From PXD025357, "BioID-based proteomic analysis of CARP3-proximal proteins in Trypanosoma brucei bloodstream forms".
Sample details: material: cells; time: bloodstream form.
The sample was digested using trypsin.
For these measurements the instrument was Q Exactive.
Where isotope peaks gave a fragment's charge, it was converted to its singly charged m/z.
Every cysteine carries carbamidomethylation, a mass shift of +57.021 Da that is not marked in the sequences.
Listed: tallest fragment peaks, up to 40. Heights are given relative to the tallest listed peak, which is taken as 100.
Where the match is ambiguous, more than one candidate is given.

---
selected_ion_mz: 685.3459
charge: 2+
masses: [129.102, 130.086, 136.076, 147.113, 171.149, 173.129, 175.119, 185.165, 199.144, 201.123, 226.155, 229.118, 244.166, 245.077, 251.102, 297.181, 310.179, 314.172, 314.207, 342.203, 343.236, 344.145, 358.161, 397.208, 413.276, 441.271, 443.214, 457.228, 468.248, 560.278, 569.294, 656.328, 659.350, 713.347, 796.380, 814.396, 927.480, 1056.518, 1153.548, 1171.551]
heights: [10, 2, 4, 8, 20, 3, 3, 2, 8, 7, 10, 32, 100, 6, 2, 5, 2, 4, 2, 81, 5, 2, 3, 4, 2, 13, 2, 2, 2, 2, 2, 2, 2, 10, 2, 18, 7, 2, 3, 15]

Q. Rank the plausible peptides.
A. VVDELTGSTASYK - 0.99

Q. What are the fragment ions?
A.
- a2, 171.149
- y8, 814.396
- y11, 1171.551
- y7, 713.347
- y1-H2O, 129.102
- b2, 199.144
- y1, 147.113
- y9, 927.480
- b3, 314.172
- imm(Y), 136.076
- y3, 397.208
- internal-DEL, 358.161
- y11-H2O, 1153.548
- y10, 1056.518
- y4, 468.248
- internal-VDE, 344.145
- y1-NH3, 130.086
- y5, 569.294
- b4, 443.214
- y2, 310.179
- y6, 656.328
- y8-H2O, 796.380
- internal-VDEL, 457.228

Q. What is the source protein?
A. Radial spoke head protein 9 homolog (Tb11.02.0140, Q386Q6), residues 124 to 136.

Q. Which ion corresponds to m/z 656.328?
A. The peak at m/z 656.328 is the ion y6, which here means the last 6 residues (STASYK), charge 1+.

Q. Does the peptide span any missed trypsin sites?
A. No.